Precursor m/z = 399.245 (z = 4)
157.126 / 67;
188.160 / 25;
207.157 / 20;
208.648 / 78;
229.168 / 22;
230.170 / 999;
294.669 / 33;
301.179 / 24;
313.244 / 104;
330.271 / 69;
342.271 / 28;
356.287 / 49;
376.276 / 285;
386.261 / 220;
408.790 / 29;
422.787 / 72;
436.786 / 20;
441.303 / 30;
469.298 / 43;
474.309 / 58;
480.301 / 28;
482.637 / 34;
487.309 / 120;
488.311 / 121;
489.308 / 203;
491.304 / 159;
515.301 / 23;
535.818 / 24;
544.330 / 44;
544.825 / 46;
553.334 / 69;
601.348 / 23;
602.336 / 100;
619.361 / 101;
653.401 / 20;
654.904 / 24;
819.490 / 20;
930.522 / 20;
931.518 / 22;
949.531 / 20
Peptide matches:
1. MK[+229.1629]EK[+229.1629]QDK[+229.1629] (98%)
PTMs: a TMT 6/10/11-plex tag on K2, a TMT 6/10/11-plex tag on K4 and a TMT 6/10/11-plex tag on K7; Formula: C61[13C]12H127N14[15N]3O19S; Monoisotopic mass: 1592.9528 Da; Backbone bonds with an ion: 4 of 6; Neutral mass: 1592.951 Da
Ions assigned: cleaved tag 230.170 | y3-H2O++ 301.179 | y1 376.276 | y4-NH3++ 480.301 | b4++ 488.311 | b2 489.308 | y2 491.304 | y5-H2O++ 544.330 | y5-NH3++ 544.825 | y5++ 553.334 | y3-H2O 601.348 | y3-NH3 602.336 | y3 619.361

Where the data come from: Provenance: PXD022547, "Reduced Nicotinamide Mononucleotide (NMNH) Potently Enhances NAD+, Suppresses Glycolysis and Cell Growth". Origin (species): Homo sapiens. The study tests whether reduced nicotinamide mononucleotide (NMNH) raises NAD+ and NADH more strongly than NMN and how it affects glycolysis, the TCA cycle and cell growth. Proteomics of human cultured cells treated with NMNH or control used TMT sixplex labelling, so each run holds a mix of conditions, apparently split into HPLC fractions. Sample details: material: cultured cells. Peptides were produced with trypsin as the protease. Acquisition details: instrument Orbitrap Fusion Lumos, fragmentation HCD.